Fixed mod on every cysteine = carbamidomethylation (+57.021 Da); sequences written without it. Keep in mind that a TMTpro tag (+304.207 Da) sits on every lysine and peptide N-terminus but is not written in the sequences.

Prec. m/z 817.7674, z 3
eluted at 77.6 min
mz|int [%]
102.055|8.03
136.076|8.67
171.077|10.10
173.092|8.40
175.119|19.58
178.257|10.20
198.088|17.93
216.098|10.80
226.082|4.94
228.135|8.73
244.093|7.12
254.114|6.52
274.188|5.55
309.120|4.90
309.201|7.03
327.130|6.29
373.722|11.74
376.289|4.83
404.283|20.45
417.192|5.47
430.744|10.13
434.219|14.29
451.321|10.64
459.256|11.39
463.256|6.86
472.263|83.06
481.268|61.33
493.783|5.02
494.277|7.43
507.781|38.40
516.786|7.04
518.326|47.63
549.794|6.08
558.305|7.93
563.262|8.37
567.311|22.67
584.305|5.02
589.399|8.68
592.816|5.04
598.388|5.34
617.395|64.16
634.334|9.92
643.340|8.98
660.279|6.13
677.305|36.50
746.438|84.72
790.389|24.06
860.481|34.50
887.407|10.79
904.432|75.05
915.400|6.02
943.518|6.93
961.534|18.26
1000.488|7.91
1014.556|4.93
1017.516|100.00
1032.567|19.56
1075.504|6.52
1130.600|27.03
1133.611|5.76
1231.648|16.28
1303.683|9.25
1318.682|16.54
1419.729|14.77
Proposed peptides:
- VNVENTATSTILNINECVR (prob. 0.99)
Modifications: only the fixed ones | Formula: C96[13C]7H176N28[15N]2O36S | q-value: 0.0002 | Source protein: Titin (Ttn, A2ASS6) | Residues: 22901-22919 | Residues whose order the peaks leave open: none
Labelled peaks: y1 +R at 175.12; y2 +V at 274.19; y3 +C at 434.22; y4 +E at 563.26; y5 +N at 677.31; y6 +I at 790.39; y7 +N at 904.43; y8 +L at 1017.52; y9 +I at 1130.60; y10 +T at 1231.65; y11 +S at 1318.68; y12 +T at 1419.73; b1 +V at 404.28; b2 +N at 518.33; b3 +V at 617.40; b4 +E at 746.44; b5 +N at 860.48; b6 +T at 961.53; b7 +A at 1032.57; b8 +T at 1133.61; y3-NH3 at 417.19; y5-NH3 at 660.28; y7-NH3 at 887.41; y8-NH3 at 1000.49; b6-H2O at 943.52; b7-H2O at 1014.56; b10-H2O at 1303.68; a1 at 376.29; a3 at 589.40; int TA at 173.09; int NT-H2O at 198.09; int NT at 216.10; int EN-H2O at 226.08; int LN at 228.14; int EN at 244.09; Imm-E at 102.06

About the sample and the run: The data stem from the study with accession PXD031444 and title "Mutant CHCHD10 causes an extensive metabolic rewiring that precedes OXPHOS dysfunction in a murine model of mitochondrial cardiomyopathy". The analysed material came from Mus musculus. Digest: trypsin. MS/MS on Orbitrap Fusion Lumos, fragmentation by HCD.